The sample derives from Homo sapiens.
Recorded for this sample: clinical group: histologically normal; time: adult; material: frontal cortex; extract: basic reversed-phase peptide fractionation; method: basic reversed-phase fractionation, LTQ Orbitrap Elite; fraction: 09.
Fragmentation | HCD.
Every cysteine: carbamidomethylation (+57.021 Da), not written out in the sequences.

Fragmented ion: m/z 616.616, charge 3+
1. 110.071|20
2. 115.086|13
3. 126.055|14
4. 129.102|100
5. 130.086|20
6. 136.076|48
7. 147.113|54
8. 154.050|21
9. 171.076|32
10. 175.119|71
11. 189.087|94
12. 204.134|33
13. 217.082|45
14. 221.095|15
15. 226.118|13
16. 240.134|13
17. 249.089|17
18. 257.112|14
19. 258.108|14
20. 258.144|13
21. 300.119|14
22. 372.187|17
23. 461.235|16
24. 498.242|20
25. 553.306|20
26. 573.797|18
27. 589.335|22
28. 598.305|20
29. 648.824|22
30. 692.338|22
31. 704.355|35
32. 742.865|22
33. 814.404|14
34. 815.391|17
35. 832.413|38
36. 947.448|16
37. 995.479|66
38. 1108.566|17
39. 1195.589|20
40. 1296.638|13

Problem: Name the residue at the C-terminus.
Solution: K, lysine.

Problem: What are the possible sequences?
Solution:
* SEM(ox)TSTSLYQDKQEGK	confident

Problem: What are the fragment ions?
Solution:
y1-H2O: 129.102
y1-NH3: 130.086
immonium Y: 136.076
y1: 147.113
a2: 189.087
y2: 204.134
b2: 217.082
int. M(ox)T-CO: 221.095
int. M(ox)T: 249.089
int. QE: 258.108
b3-CH4SO: 300.119
int. QDK: 372.187
y4: 461.235
y8++: 498.242
y5: 589.335
y10++: 598.305
y11++: 648.824
y12++: 692.338
y6: 704.355
y13++: 742.865
y7-H2O: 814.404
y7-NH3: 815.391
y7: 832.413
y8: 995.479
y9: 1108.566
y10: 1195.589
y11: 1296.638

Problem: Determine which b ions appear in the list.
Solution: b2.

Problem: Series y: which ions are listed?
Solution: y1, y2, y4, y5, y6, y7, y8, y9, y10, y11, y12 and y13.

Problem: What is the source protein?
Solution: Microtubule-associated protein 1B (MAP1B, P46821), residues 1446 to 1461.